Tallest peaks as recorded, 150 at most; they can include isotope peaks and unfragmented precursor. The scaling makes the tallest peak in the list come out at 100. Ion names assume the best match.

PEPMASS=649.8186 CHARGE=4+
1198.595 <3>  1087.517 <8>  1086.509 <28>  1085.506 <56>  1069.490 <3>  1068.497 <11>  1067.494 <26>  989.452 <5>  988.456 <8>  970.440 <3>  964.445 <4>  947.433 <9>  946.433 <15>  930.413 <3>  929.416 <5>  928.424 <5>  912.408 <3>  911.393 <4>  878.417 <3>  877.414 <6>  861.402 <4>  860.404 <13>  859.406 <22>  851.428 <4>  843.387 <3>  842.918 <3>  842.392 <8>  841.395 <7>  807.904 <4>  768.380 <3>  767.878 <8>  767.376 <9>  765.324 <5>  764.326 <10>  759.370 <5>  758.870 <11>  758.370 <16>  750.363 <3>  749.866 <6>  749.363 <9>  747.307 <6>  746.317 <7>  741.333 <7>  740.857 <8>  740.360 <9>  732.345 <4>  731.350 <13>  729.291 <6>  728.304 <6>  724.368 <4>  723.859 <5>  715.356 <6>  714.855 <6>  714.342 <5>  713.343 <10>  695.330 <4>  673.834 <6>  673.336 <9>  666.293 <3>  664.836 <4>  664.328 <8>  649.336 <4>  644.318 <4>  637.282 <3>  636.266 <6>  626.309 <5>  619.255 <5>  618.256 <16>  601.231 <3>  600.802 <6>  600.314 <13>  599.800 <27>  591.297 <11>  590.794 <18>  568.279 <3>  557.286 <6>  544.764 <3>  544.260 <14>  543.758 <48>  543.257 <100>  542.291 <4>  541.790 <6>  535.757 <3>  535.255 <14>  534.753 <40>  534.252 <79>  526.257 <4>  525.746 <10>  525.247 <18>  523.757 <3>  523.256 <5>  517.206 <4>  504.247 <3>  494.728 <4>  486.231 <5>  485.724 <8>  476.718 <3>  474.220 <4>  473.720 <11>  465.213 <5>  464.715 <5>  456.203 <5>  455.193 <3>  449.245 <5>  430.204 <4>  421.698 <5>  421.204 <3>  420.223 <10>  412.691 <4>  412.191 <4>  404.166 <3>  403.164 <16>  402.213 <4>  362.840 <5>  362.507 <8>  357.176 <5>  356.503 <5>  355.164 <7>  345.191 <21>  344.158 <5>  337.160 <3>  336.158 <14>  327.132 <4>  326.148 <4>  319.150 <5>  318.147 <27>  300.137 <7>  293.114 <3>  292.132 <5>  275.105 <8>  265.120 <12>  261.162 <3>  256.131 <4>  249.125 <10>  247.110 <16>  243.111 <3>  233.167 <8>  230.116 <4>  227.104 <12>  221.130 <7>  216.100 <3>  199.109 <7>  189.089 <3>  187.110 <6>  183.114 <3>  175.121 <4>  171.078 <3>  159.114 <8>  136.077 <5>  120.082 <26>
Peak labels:
| m/z | ion |
|---|---|
| 175.121 | y_1 +R |
| 420.223 | y_4 +GTS |
| 557.286 | y_5 +H |
| 644.318 | y_6 +S |
| 731.350 | y_7 +S |
| 859.406 | y_8 +Q |
| 430.204 | y_8^2 |
| 988.456 | y_9 +E |
| 494.728 | y_9^2 |
| 1085.506 | y_10 +P |
| 543.257 | y_10^2 |
| 362.507 | y_10^3 |
| 1198.595 | y_11 +L |
| 599.800 | y_11^2 |
| 673.336 | y_12^2 +F |
| 723.859 | y_13^2 +T |
| 767.376 | y_14^2 +S |
| 293.114 | b_2 +EY |
| 636.266 | b_5 +QNT |
| 764.326 | b_6 +Q |
| 877.414 | b_7 +L |
| 964.445 | b_8 +S |
| 345.191 | y_3-H2O |
| 402.213 | y_4-H2O |
| 626.309 | y_6-H2O |
| 713.343 | y_7-H2O |
| 357.176 | y_7-H2O^2 |
| 841.395 | y_8-H2O |
| 842.392 | y_8-NH3 |
| 421.204 | y_8-H2O^2 |
| 421.698 | y_8-NH3^2 |
| 970.440 | y_9-H2O |
| 485.724 | y_9-H2O^2 |
| 1067.494 | y_10-H2O |
| 534.252 | y_10-H2O^2 |
| 590.794 | y_11-H2O^2 |
| 664.328 | y_12-H2O^2 |
| 714.855 | y_13-H2O^2 |
| 758.370 | y_14-H2O^2 |
| 807.904 | y_15-H2O^2 |
| 851.428 | y_16-H2O^2 |
| 275.105 | b_2-H2O |
| 403.164 | b_3-H2O |
| 517.206 | b_4-H2O |
| 618.256 | b_5-H2O |
| 746.317 | b_6-H2O |
| 747.307 | b_6-NH3 |
| 946.433 | b_8-H2O |
| 265.120 | a_2 |
| 159.114 | SV-CO internal |
| 171.078 | ST-H2O internal |
| 187.110 | SV internal |
| 189.089 | ST internal |
| 199.109 | PE-CO internal |
| 216.100 | NT internal |
| 221.130 | TF-CO internal |
| 227.104 | PE internal |
| 230.116 | TQ internal |
| 233.167 | FL-CO internal |
| 243.111 | QN internal |
| 249.125 | TF internal |
| 261.162 | FL internal |
| 292.132 | YQ internal |
| 318.147 | STF-H2O internal |
| 326.148 | QNT-H2O internal |
| 336.158 | STF internal |
| 344.158 | QNT internal |
| 355.164 | PEQ internal |
| 449.245 | STFL internal |
| 666.293 | PEQSSH internal |
| 120.082 | imm. F |
| 136.077 | imm. Y |
| 319.150 | STF-H2O internal M+1 |
| 337.160 | STF internal M+1 |
| 362.840 | y_10^3 M+1 |
| 404.166 | b_3-H2O M+1 |
| 534.753 | y_10-H2O^2 M+1 |
| 535.255 | y_10-H2O^2 M+2 |
| 535.757 | y_10-H2O^2 M+3 |
| 543.758 | y_10^2 M+1 |
| 544.260 | y_10^2 M+2 |
| 544.764 | y_10^2 M+3 |
| 591.297 | y_11-H2O^2 M+1 |
| 619.255 | b_5-H2O M+1 |
| 664.836 | y_12-H2O^2 M+1 |
| 673.834 | y_12^2 M+1 |
| 714.342 | y_7-H2O M+1 |
| 715.356 | y_13-H2O^2 M+1 |
| 758.870 | y_14-H2O^2 M+1 |
| 759.370 | y_14-H2O^2 M+2 |
| 765.324 | b_6 M+1 |
| 767.878 | y_14^2 M+1 |
| 768.380 | y_14^2 M+2 |
| 860.404 | y_8 M+1 |
| 861.402 | y_8 M+2 |
| 878.417 | b_7 M+1 |
| 947.433 | b_8-H2O M+1 |
| 989.452 | y_9 M+1 |
| 1068.497 | y_10-H2O M+1 |
| 1086.509 | y_10 M+1 |
| 1087.517 | y_10 M+2 |
First choice: EYQNTQLSVSTFLPEQSSHGTSR
Confidence: very strong, 99%
Mods: none
Chemical formula: C110H170N32O41
Precursor mass error: +9.7 ppm
Intensity explained: 81%
Bonds covered: 17 of 22
Protein: Glutamate receptor ionotropic, delta-1 (GRID1, Q9ULK0)
Location: 919-941
Species: Homo sapiens
Precursor neutral mass: 2595.245 Da
Order not fixed by the main ion series: E1-Y2, Q3-T5, G20-S22

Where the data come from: Sample organism: Homo sapiens. Enzyme used for proteolysis: trypsin. The data were collected using HCD fragmentation.